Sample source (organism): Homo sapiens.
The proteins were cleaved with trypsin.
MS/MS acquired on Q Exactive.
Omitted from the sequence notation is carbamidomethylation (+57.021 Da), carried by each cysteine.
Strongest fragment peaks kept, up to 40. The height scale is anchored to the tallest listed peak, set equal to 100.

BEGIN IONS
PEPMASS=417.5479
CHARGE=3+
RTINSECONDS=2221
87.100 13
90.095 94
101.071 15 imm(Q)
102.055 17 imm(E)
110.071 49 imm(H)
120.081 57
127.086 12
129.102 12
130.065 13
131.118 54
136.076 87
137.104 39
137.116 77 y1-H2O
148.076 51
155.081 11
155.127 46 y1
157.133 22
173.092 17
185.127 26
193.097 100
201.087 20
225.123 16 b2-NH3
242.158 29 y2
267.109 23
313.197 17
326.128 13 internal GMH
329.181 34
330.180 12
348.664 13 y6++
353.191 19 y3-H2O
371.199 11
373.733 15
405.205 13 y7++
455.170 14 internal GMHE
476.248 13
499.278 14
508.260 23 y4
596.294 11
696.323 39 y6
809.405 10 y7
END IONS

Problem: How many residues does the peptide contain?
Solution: Its length is 11 residues.

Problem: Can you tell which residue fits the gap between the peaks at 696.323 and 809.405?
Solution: It works out to 113.082, which fits leucine or isoleucine (L/I) (residue mass 113.084).

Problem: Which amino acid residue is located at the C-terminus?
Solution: That is lysine (K).

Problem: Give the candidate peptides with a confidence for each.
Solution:
* LQEALGMHESK(+8)	99%

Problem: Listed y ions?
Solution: y1, y2, y4, y6 and y7.